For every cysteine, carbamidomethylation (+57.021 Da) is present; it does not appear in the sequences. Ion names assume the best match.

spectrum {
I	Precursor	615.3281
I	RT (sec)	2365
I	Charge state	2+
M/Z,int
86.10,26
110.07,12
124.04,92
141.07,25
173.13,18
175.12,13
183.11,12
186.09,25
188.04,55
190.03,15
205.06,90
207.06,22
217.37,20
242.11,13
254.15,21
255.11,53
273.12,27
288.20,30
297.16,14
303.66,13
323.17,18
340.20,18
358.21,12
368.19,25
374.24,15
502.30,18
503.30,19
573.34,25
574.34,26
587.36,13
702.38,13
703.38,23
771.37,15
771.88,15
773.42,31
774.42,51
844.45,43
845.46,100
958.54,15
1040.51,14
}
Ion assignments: 374.24 [y3+ +NLK], 502.30 [y5+ +GA], 573.34 [y6+ +A], 702.38 [y7+ +E], 773.42 [y8+ +A], 844.45 [y9+ +A], 186.09 [b3+ +GGA], 273.12 [b4+ +S], 255.11 [b4-H2O+], 368.19 [b5-H2O+], 86.10 [Imm-L/I]
Possible identities: {"GGASIAAEAGANLK": 0.99}
Mods: none; Formula: C51H88N16O19; Calculated monoisotopic mass: 1228.6412 Da; Cleavages seen: 8 of 13; Protein's organism: Streptococcus mutans

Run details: The sample comes from Streptococcus mutans serotype C. Protein digestion was performed with trypsin. The measurements were made on Q Exactive HF.